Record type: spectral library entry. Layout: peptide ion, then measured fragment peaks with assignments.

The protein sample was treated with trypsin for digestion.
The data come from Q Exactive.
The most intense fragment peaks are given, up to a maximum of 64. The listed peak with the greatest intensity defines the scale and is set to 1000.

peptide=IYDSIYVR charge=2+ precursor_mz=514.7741
120.081 Th, 77; 129.102 Th, 83
136.076 Th, 1000 (imm(Y)); 175.119 Th, 271 (y(1))
206.117 Th, 68; 249.160 Th, 584 (a(2))
263.137 Th, 68 (int(YV)); 298.140 Th, 107
420.221 Th, 104 (y(3)-17); 437.248 Th, 84 (y(3))
479.210 Th, 110 (b(4)); 637.367 Th, 621 (y(5))
752.391 Th, 972 (y(6)); 915.458 Th, 592 (y(7))
Probability: 99%

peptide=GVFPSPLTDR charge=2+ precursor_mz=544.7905
120.081 Th, 883 (imm(F)); 129.101 Th, 125 (a(2))
157.097 Th, 169 (b(2)); 168.101 Th, 187
175.119 Th, 128 (y(1)); 183.149 Th, 96
202.123 Th, 97; 220.132 Th, 102
246.148 Th, 115; 279.134 Th, 1000
290.175 Th, 114; 303.176 Th, 101
331.201 Th, 127; 374.241 Th, 129
375.228 Th, 390; 460.279 Th, 417
536.342 Th, 556; 553.264 Th, 134
601.327 Th, 385 (y(5)); 688.355 Th, 113 (y(6))
785.411 Th, 383 (y(7)); 793.391 Th, 107
Probability: 99%

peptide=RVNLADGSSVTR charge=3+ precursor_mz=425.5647
120.081 Th, 104 (b(2)-17^2); 129.102 Th, 230
175.119 Th, 376 (y(1)); 181.060 Th, 148
217.082 Th, 190; 276.168 Th, 161 (y(2))
370.219 Th, 938 (b(3)); 375.236 Th, 151 (y(3))
380.164 Th, 118; 408.213 Th, 163
455.309 Th, 585 (a(4)); 462.266 Th, 491 (y(4))
483.305 Th, 1000 (b(4)); 606.313 Th, 660 (y(6))
669.365 Th, 127 (b(6)); 721.348 Th, 562 (y(7))
Probability: 99%

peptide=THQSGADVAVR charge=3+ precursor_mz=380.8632
129.102 Th, 73; 143.118 Th, 125
150.055 Th, 81; 175.119 Th, 702 (y(1))
187.108 Th, 289; 239.115 Th, 463 (b(2))
257.161 Th, 59 (y(2)-17); 274.188 Th, 428 (y(2))
299.133 Th, 57; 345.225 Th, 1000 (y(3))
367.169 Th, 167 (b(3)); 441.174 Th, 66
444.293 Th, 349 (y(4)); 459.183 Th, 66
511.227 Th, 97 (b(5)); 559.321 Th, 311 (y(5))
560.317 Th, 66; 582.266 Th, 96 (b(6))
697.290 Th, 210 (b(7))
Probability: 99%